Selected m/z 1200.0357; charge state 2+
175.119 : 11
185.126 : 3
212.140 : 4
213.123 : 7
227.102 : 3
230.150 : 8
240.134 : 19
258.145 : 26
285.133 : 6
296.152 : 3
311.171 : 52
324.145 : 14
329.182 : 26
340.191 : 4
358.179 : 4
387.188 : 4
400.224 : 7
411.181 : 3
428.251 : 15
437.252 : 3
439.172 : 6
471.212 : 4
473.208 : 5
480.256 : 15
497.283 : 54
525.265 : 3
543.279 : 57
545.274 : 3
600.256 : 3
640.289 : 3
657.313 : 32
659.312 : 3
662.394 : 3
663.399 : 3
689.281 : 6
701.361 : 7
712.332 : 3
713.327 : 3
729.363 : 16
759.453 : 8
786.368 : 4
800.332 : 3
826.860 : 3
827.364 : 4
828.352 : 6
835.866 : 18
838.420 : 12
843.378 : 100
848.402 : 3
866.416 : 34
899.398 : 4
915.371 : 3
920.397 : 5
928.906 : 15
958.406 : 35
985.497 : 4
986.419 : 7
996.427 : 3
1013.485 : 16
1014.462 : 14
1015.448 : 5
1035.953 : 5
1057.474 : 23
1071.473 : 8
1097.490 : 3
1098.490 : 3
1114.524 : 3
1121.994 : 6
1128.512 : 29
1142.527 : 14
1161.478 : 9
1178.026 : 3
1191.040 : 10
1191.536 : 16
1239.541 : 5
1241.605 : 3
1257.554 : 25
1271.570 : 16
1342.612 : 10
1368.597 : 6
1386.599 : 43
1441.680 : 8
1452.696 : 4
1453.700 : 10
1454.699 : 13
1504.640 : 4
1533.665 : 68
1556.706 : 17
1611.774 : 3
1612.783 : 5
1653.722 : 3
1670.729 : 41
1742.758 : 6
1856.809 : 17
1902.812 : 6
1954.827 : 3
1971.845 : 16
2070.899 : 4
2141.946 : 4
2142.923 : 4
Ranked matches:
#1 [+57.0215]-VTAVDWHFEEAVDGEC[+57.0215]PPQR (likely)
Assigned peaks:
175.119 → y_1
230.150 → a_2
240.134 → b_2-18
258.145 → b_2
285.133 → HF internal
296.152 → WH-28 internal
311.171 → b_3-18
324.145 → WH internal
329.182 → b_3
387.188 → TAVD internal
428.251 → b_4
439.172 → DWH internal
471.212 → WHF internal
480.256 → y_4-17
497.283 → y_4
525.265 → b_5-18
543.279 → b_5
600.256 → WHFE internal
640.289 → y_5-17
657.313 → y_5
701.361 → a_6
712.332 → b_12-18^2+
729.363 → b_6
826.860 → y_14-18^2+
827.364 → y_14-18^2+ isotope
835.866 → y_14^2+
838.420 → a_7
843.378 → y_7
848.402 → b_7-18
866.416 → b_7
920.397 → y_15-17^2+
928.906 → y_15^2+
958.406 → y_8
986.419 → y_16^2+
1013.485 → b_8
1035.953 → y_17^2+
1057.474 → y_9
1071.473 → y_18^2+
1121.994 → y_19^2+
1128.512 → y_10
1142.527 → b_9
1191.040 → p-18^2+
1191.536 → p-17^2+
1239.541 → y_11-18
1257.554 → y_11
1271.570 → b_10
1342.612 → b_11
1368.597 → y_12-18
1386.599 → y_12
1441.680 → b_12
1533.665 → y_13
1556.706 → b_13
1670.729 → y_14
1742.758 → b_15
1856.809 → y_15
1902.812 → b_16
1971.845 → y_16
2070.899 → y_17
2141.946 → y_18

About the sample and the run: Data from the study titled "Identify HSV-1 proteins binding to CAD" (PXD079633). The sample analysed here came from Homo sapiens. The study asks which herpes simplex virus 1 proteins bind the host enzyme CAD, which HSV-1 activates to drive pyrimidine synthesis and RelA deamidation. HEK293T cells expressing Flag-tagged CAD were infected with HSV-1, and CAD complexes were pulled down with anti-Flag beads (IgG beads as control) for LC-MS/MS identification of interacting proteins. Sample conditions: strain: HEK293T; material: cell lysate; genotype: overexpression of Flag-tagged CAD; treatment: HSV-1 infection. Protease used: trypsin. Instrument: Q Exactive; fragmentation: HCD.